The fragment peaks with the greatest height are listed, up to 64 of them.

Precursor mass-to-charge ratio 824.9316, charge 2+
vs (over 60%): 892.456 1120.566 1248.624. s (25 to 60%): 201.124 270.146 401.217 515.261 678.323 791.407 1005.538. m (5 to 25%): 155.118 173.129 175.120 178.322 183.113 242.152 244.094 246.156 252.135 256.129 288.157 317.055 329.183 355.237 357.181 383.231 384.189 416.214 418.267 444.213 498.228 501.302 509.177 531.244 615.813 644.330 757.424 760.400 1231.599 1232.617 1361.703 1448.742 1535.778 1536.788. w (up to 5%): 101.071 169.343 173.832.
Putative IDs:
* ISSLQDLTLYNPER: 0.99
Intensity explained: 77%
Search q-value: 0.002
Protein: Insulin-like growth factor 2 mRNA-binding protein 1 (IGF2BP1, Q9NZI8)
Residues: 312-325
Organism: Homo sapiens
Peptide ends: one end was not made by the enzyme
Peaks accounted for: y7 = 892.456 | y9 = 1120.566 | y5 = 678.323 | b3-H2O = 270.146 | y6 = 791.407 | y8 = 1005.538 | y4 = 515.261 | y3 = 401.217 | b2 = 201.124 | y1 = 175.120 | a2 = 173.129 | y12 = 1448.742 | b3 = 288.157 | y11 = 1361.703 | y13 isotope = 1536.788 | internal LQ = 242.152 | internal QD = 244.094 | y13 = 1535.778 | internal LQD = 357.181 | b2-H2O = 183.113 | b4-H2O = 383.231 | y10-H2O 2+ = 615.813 | internal SLQ = 329.183 | y3-NH3 = 384.189 | internal SLQD = 444.213 | b6 = 644.330 | internal SSLQ = 416.214 | y4-NH3 = 498.228 | Q immonium = 101.071

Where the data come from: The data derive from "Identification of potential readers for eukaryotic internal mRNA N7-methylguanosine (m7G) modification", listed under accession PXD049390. This one is from Homo sapiens. Sample details: strain: HepG2; material: cell lysate; extract: biotinylated RNA probe streptavidin pull-down; fraction: gel band 04. The protease here was trypsin. Data were collected on Orbitrap Fusion Lumos.